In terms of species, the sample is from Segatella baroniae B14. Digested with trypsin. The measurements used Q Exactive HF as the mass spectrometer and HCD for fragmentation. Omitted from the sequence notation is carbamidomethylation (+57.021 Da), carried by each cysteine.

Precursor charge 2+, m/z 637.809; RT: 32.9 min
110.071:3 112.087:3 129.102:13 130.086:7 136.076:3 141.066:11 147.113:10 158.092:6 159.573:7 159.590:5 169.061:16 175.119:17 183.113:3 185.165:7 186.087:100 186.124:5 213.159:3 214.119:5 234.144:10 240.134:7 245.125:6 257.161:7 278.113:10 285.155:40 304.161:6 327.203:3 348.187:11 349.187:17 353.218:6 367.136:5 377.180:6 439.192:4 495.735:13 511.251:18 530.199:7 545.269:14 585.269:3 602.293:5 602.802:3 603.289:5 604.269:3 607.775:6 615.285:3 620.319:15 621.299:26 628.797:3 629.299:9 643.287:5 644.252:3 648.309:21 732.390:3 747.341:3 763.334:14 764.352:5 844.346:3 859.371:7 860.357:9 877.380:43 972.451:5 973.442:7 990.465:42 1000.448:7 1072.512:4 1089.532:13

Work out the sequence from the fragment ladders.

With a charge of 2+, the precursor at m/z 637.809 amounts to 1273.603 Da as a neutral molecule.

Reading the y ions from the C-terminus, with water plus a proton (19.018) as the start:
y1 147.113: +128.095 = K
y2 234.144: +87.031 = S
y3 348.187: +114.043 = N
y4 511.251: +163.064 = Y
y5 648.309: +137.058 = H
y6 763.334: +115.025 = D
y7 877.380: +114.046 = N
y8 990.465: +113.085 = L/I
y9 1089.532: +99.067 = V
Delta mass, final y ion to intact peptide (MH+): 185.08 = a gap that may be A + N, or G + Q (this step gives no order)

b ions: N-terminus first, starting mass one proton (1.007):
b2 186.087: +185.080 = a gap that may be A + N, or G + Q (this step gives no order)
b3 285.155: +99.068 = V

Together the steps give [185.080]VLNDHYNSK, with each open stretch written as its mass. L = Leu or Ile.

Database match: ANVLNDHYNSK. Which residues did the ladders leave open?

AN weighs 185.080, for the gap of 185.080.
The whole peptide comes to 1273.605 Da, against 1273.603 measured.

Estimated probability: 99%
Peak labels: 110.07 imm H | 129.10 y1-H2O+ | 130.09 y1-NH3+ | 136.08 imm Y | 147.11 y1+ | 158.09 a2+ | 169.06 b2-NH3+ | 185.17 VL-CO internal | 186.09 b2+ | 186.12 NV-CO internal | 213.16 VL internal | 214.12 NV internal | 234.14 y2+ | 257.16 a3+ | 278.11 YN internal | 285.16 b3+ | 327.20 NVL internal | 348.19 y3+ | 367.14 NDH internal | 439.19 y7++ | 495.74 y8++ | 511.25 y4+ | 530.20 NDHY internal | 545.27 y9++ | 602.29 y10++ | 629.30 precursor-NH3++ | 648.31 y5+ | 747.34 b7-NH3+ | 763.33 y6+ | 859.37 y7-H2O+ | 860.36 y7-NH3+ | 877.38 y7+ | 972.45 y8-H2O+ | 973.44 y8-NH3+ | 990.47 y8+ | 1072.51 y9-NH3+ | 1089.53 y9+